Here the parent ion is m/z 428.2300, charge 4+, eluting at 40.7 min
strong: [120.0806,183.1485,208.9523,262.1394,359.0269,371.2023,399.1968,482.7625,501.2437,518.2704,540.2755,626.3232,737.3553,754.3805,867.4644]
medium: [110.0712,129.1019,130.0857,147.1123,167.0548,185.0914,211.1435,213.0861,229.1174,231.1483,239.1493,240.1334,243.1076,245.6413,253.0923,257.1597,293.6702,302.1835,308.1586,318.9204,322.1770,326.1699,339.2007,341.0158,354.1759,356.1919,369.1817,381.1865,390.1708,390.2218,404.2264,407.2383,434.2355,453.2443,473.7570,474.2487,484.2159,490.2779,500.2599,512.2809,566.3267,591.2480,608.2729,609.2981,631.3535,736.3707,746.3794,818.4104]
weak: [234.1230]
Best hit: KQNFIDPLQNLHDK
Probability: 99%
Modified residues: none; Chemical formula: C76H120N22O23; Precursor error: +0.7 ppm; Intensity explained: 77%; From protein: Endophilin-A1 (SH3GL2, Q99962); Position in protein: 136-149; Taxon: Homo sapiens; Measured neutral mass: 1708.891 Da; Residues the ladder does not order: K1-Q2
Fragment assignments:
y1 147.11
y2 262.14
y3 399.20
y4 512.28
y5 626.32
y6 754.38
y7 867.46
y7^2 434.24
y8^2 482.76
y8^3 322.18
y9^2 540.28
b2 257.16
b3 371.20
b4 518.27
b5 631.35
b6 746.38
y1-H2O 129.10
y1-NH3 130.09
y3-H2O 381.19
y5-NH3 609.30
y6-H2O 736.37
y6-NH3 737.36
y6-NH3^2 369.18
y8-H2O^2 473.76
y8-NH3^2 474.25
b2-H2O 239.15
b2-NH3 240.13
b2-H2O^2 120.08
b3-NH3 354.18
b4-H2O 500.26
b4-NH3 501.24
a4 490.28
int PL-CO 183.15
int DP-CO 185.09
int PL 211.14
int DP 213.09
int ID 229.12
int QN 243.11
int HD 253.09
int IDP 326.17
int PLQ 339.20
int LQN 356.19
int PLQN 453.24
int PLQNL 566.33
imm. H 110.07

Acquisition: Sample organism: Homo sapiens. Acquired with HCD fragmentation.